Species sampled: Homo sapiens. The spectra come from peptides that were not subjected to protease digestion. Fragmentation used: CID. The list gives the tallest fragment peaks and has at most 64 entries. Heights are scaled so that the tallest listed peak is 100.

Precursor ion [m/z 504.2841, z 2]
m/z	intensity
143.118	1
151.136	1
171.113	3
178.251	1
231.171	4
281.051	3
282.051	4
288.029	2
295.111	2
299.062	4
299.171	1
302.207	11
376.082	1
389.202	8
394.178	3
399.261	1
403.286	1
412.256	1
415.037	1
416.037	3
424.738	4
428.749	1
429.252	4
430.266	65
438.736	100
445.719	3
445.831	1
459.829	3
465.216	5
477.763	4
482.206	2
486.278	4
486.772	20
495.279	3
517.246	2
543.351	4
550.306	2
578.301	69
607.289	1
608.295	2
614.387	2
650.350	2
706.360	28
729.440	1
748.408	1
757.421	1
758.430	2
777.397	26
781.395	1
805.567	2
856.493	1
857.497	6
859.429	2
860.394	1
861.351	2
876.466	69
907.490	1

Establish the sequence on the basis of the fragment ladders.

Precursor: m/z 504.2841; charge: 2+; neutral mass: 1006.554 Da.

From the C-terminus, the y series, with water plus one proton (19.018) as its origin:
y2 231.171: +212.153 = a gap that may be L/I + V (this step gives no order)
y3 302.207: +71.036 = A
y4 430.266: +128.059 = Q
y5 543.351: +113.085 = L/I
y6 614.387: +71.036 = A
Remainder from the last y ion to MH+: 393.17 = a stretch of undetermined residues

Starting from a proton (1.007), the b series reads from the N-terminus:
b2 295.111: +294.104 = a gap that may be F + M(+15.99), or M + Y (this step gives no order)
b3 394.178: +99.067 = V
b4 465.216: +71.038 = A
b5 578.301: +113.085 = L/I
b6 706.360: +128.059 = Q
b7 777.397: +71.037 = A
b8 876.466: +99.069 = V
What remains between the final b ion and the whole peptide (MH+, less water)? 113.08 = L/I

Partial sequence: (294.104 Da)VALQAVL. L is written for L/I.

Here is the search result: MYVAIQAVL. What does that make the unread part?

MY accounts for the 294.104 gap (calc. 294.104).
Whole peptide: calculated 1006.552 Da, measured 1006.554.

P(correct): 99%
Fragment ions: internal-VA-CO at 143.118; internal-VA at 171.113; y2+ at 231.171; b2+ at 295.111; internal-QAV at 299.171; y3+ at 302.207; b3+ at 394.178; y4-H2O+ at 412.256; y4+ at 430.266; b4+ at 465.216; precursor-H2O++ at 495.279; y5+ at 543.351; a5+ at 550.306; b5+ at 578.301; y6+ at 614.387; b6+ at 706.360; b7+ at 777.397; b8+ at 876.466
Further peaks fit a co-eluting peptide: TLIAPNFVM (2+), giving b4+ at 399.261; y5+ at 607.289; b7+ at 757.421; b8+ at 856.493